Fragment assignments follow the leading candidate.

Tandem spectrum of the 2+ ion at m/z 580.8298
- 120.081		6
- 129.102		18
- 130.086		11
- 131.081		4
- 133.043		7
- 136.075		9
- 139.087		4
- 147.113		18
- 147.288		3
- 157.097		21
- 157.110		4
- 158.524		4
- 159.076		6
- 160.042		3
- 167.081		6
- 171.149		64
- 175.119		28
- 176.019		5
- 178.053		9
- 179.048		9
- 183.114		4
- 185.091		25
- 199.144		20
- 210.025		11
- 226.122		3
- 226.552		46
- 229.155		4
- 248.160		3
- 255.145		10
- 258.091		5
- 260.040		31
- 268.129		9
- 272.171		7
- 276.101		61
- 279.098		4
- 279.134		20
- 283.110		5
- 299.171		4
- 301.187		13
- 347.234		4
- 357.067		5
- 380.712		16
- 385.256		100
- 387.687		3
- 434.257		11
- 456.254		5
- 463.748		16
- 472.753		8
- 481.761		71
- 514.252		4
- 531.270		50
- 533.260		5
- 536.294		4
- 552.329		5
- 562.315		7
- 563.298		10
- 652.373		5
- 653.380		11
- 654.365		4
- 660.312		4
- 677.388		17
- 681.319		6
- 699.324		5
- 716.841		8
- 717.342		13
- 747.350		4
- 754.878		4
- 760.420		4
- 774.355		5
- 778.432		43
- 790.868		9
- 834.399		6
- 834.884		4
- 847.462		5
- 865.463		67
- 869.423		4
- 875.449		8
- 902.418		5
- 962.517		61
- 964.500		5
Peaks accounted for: 147.113 [y(1)], 434.257 [y(4)], 677.388 [y(7)], 778.432 [y(8)], 865.463 [y(9)], 962.517 [y(10)], 481.761 [y(10)²⁺], 199.144 [b(2)], 129.102 [y(1)-H2O], 130.086 [y(1)-NH3], 229.155 [y(2)-NH3], 760.420 [y(8)-H2O], 380.712 [y(8)-H2O²⁺], 472.753 [y(10)-H2O²⁺], 171.149 [a(2)]
Best hit: VVPSTGSVSTVK (0.99)
Chemical formula: C50H89N13O18; Calculated monoisotopic mass: 1159.6449 Da; Intensity explained: 38%; Backbone bonds with an ion: 6 of 11; Taxon: Fervidobacterium changbaicum

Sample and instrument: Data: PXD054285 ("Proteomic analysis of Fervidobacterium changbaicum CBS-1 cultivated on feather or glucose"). The sample under study is from Fervidobacterium changbaicum. Sample details: strain: CBS-1; genome: CP026721. The peptides result from digestion with trypsin. Instrument | Orbitrap Exploris 480.